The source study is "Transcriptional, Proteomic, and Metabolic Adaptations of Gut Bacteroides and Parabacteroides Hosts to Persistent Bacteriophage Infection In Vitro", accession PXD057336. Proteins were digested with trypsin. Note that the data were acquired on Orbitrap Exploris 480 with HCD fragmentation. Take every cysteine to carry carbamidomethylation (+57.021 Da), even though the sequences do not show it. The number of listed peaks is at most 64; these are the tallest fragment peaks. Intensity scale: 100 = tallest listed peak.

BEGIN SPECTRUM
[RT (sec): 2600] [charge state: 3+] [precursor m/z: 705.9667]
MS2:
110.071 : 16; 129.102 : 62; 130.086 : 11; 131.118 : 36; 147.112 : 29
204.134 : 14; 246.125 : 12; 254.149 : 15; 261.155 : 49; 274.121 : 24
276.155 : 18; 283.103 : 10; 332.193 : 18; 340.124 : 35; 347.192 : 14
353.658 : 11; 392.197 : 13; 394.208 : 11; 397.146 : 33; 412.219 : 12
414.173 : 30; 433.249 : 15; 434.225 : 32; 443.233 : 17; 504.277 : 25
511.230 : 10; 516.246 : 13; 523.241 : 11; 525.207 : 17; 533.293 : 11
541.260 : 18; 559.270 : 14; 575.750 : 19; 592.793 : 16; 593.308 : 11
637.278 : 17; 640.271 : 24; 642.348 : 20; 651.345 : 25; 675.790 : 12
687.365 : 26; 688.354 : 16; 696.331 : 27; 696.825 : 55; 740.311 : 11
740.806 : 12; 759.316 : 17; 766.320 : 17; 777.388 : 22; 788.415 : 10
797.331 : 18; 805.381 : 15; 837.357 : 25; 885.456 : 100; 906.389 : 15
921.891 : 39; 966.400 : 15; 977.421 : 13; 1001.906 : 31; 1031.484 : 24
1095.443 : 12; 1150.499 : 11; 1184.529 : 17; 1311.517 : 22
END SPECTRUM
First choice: LCASHHVSEEEAENMMNK - firm, 99%
Modified residues: only the fixed ones; Elemental formula: C84H134N26O32S3; Calculated monoisotopic mass: 2114.8820 Da; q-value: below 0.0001; Source protein: Cytidylate kinase-like family protein (DWX27_18845, A0A3E4KYQ0); Order taken from the database: A3-H6, S8-E9
Ions assigned: {"y1": 147.112, "y2": 261.155, "y3": 392.197, "y4": 523.241, "y5": 637.278, "y6": 766.320, "y7": 837.357, "y8": 966.400, "y9": 1095.443, "y11": 1311.517, "y16 2+": 921.891, "y17 2+": 1001.906, "b2": 274.121, "b6 2+": 353.658, "b7": 805.381, "b9 2+": 511.230, "b10": 1150.499, "b10 2+": 575.750, "b11 2+": 640.271, "b12 2+": 675.790, "b13 2+": 740.311, "b14 2+": 797.331, "y1-H2O": 129.102, "y1-NH3": 130.086, "a2": 246.125, "Imm-H": 110.071}